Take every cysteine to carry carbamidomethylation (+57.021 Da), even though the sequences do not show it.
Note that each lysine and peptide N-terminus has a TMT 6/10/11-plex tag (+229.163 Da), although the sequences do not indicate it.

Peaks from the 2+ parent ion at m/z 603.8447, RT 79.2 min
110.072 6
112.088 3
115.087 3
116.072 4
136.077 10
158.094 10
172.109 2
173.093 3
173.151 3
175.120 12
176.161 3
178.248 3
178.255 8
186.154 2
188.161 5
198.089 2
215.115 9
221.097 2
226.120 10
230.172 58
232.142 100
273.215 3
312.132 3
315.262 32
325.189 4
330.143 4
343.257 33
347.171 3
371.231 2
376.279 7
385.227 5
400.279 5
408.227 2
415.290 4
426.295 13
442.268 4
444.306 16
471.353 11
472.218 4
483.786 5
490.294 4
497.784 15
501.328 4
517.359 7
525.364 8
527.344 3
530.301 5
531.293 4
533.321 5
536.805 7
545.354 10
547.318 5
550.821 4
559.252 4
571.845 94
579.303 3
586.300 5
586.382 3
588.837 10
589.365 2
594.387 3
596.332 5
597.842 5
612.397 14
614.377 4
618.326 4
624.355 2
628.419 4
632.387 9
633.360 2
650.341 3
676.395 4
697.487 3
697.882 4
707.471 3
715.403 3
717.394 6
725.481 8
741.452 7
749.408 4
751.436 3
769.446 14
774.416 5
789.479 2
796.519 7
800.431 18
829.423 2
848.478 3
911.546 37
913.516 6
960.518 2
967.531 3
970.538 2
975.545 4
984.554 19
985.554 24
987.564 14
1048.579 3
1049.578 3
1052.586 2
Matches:
  LM[Oxidation]VSLADGR (prob. 0.99)
PTMs: oxidation on M2
Calculated mass: 1205.6641 Da
Error: +8.9 ppm
Matched intensity: 56%
Cleavages seen: 8 of 8
Protein's organism: Desulfitobacterium hafniense
Fragment ions:
m/z 112.088: R-NH3 immonium
m/z 158.094: y(1)-NH3
m/z 175.120: y(1)
m/z 215.115: y(2)-NH3
m/z 230.172: cleaved tag
m/z 232.142: y(2)
m/z 315.262: a(1)
m/z 330.143: y(3)-NH3
m/z 343.257: b(1)
m/z 347.171: y(3)
m/z 371.231: int VSLA
m/z 426.295: b(2)-CH4SO
m/z 490.294: b(2)
m/z 525.364: b(3)-CH4SO
m/z 531.293: y(5)
m/z 571.845: precursor-CH4SO++
m/z 589.365: b(3)
m/z 612.397: b(4)-CH4SO
m/z 618.326: y(6)
m/z 676.395: b(4)
m/z 717.394: y(7)
m/z 725.481: b(5)-CH4SO
m/z 789.479: b(5)
m/z 796.519: b(6)-CH4SO
m/z 800.431: y(8)-CH4SO
m/z 911.546: b(7)-CH4SO
m/z 975.545: b(7)

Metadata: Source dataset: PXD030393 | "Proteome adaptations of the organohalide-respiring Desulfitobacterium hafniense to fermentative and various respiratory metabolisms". Sample species: Desulfitobacterium hafniense DCB-2. Recorded for this sample: strain: DCB-2; material: cells; extract: OFF-Gel peptide fraction; fraction: 04. The protease used was trypsin. Instrument used: Orbitrap Fusion Lumos. Fragmentation used: HCD.